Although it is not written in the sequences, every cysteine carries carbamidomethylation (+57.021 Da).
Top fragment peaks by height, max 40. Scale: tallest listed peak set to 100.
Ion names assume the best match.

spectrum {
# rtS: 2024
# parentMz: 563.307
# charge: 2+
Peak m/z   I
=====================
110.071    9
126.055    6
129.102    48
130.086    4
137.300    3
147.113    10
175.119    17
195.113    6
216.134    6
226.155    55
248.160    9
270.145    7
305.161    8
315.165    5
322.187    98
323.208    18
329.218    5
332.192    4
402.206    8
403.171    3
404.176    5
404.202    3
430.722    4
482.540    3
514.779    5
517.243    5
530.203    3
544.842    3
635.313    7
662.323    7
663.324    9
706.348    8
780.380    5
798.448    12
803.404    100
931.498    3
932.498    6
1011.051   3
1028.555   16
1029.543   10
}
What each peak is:
* 175.119 = y1
* 195.113 = b2
* 226.155 = internal PK
* 270.145 = internal PAT
* 305.161 = y2-NH3
* 322.187 = y2
* 323.208 = b3
* 402.206 = y7++
* 514.779 = y9++
* 517.243 = y4-NH3
* 635.313 = y5
* 706.348 = y6
* 803.404 = y7
* 931.498 = y8
* 1028.555 = y9
Likeliest peptide: PPKPATPDFR
Estimated probability: 0.99
Mods: none
Formula: C52H80N14O14
Cleavages seen: 7 of 9
Protein match: Myosin light chain kinase, smooth muscle (MYLK, Q15746)

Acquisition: The sample was sourced from Homo sapiens. Sample details: clinical group: histologically normal; time: adult; material: urinary bladder; extract: basic reversed-phase peptide fractionation; method: basic reversed-phase fractionation, LTQ Orbitrap Elite; fraction: 06. Precursors were fragmented using HCD.